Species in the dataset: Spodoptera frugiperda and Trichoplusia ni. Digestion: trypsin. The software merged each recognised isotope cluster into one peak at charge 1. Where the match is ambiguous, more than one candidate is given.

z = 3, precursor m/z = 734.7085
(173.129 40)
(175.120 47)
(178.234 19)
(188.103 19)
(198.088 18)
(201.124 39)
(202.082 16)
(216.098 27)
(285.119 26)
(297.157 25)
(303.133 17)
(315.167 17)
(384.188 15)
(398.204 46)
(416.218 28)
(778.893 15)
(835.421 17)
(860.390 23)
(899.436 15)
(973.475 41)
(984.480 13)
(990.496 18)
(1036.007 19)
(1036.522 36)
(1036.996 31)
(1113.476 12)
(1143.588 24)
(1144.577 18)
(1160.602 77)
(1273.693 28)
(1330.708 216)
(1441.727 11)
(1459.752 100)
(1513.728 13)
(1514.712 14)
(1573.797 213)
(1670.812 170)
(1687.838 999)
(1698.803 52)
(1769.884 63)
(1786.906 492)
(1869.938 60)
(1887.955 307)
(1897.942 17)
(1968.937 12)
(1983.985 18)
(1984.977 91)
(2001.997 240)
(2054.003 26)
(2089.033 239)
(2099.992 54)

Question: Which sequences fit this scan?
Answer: LSNTVNNEGIGILTSENRDR
Estimated confidence: very high, 99%

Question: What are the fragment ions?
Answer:
173.129 a(2)
175.120 y(1)
188.103 internal-NT-CO
198.088 internal-NT-H2O
201.124 b(2)
202.082 internal-SN
216.098 internal-NT
285.119 internal-SNT-H2O
297.157 b(3)-H2O
303.133 internal-SNT
315.167 b(3)
398.204 b(4)-H2O
416.218 b(4)
778.893 y(14)-NH3++
835.421 y(15)-H2O++
860.390 y(7)-NH3
973.475 y(8)-NH3
990.496 y(8)
1036.007 y(19)-H2O++
1160.602 y(10)
1273.693 y(11)
1330.708 y(12)
1459.752 y(13)
1573.797 y(14)
1670.812 y(15)-NH3
1687.838 y(15)
1769.884 y(16)-NH3
1786.906 y(16)
1869.938 y(17)-H2O
1887.955 y(17)
1983.985 y(18)-H2O
1984.977 y(18)-NH3
2001.997 y(18)
2089.033 y(19)

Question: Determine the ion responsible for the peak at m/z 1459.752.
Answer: The peak at m/z 1459.752 is assigned to y(13), which represents the last 13 residues (EGIGILTSENRDR), charge 1+.

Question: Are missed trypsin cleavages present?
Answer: 1 missed, following R18.

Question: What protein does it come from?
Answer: Carnitine O-acetyltransferase (LOC113501564, A0A7E5WDR2, Trichoplusia ni), residues 258 to 277.

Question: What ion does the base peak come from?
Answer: m/z 1687.838, ion y(15), the last 15 residues (NNEGIGILTSENRDR), charge 1+.